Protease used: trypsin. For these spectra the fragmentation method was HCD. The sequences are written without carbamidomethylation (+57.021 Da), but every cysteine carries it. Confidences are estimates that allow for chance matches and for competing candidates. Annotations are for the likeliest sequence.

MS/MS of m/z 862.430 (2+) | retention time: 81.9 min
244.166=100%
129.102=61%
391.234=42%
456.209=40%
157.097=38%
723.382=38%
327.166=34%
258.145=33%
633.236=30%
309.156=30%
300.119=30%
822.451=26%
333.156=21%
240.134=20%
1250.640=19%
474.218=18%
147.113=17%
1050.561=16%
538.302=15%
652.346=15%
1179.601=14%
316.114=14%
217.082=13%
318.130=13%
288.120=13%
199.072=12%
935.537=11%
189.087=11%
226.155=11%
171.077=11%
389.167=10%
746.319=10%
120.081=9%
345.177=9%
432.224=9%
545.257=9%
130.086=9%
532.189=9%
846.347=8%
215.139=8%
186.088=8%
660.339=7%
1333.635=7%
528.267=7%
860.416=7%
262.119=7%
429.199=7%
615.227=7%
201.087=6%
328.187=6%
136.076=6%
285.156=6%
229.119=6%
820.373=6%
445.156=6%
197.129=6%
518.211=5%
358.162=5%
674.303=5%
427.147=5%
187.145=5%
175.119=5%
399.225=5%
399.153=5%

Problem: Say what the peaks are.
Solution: y1 = 147.113, y2 = 244.166, y3 = 391.234, y4 = 538.302, y5 = 652.346, y6 = 723.382, y7 = 822.451, y8 = 935.537, y9 = 1050.561, y10 = 1179.601, y11 = 1250.640, b1 = 157.097, b2 = 258.145, b3 = 345.177, b4 = 474.218, b5 = 545.257, b6 = 674.303, b12 = 1333.635, y1-NH3 = 130.086, y2-H2O = 226.155, b2-H2O = 240.134, b3-H2O = 327.166, b4-H2O = 456.209, a1 = 129.102, internal TS-H2O = 171.077, internal AN = 186.088, internal TS = 189.087, internal SE-H2O = 199.072, internal EA = 201.087, internal SE = 217.082, internal DL = 229.119, internal NF = 262.119, internal VAN = 285.156, internal SEA = 288.120, internal TSE-H2O = 300.119, internal AED = 316.114, internal TSE = 318.130, internal DLV = 328.187, internal ANF = 333.156, internal EDL = 358.162, internal TSEA = 389.167, internal DLVA = 399.225, internal AEDL = 429.199, internal VANF = 432.224, internal EAED = 445.156, imm F = 120.081

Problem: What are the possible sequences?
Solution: [+43.0058]-ITSEAEDLVANFFPK (very high, 99%)

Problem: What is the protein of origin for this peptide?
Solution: Proteasome activator complex subunit 3 (PSME3, P61289), residues 22 to 36.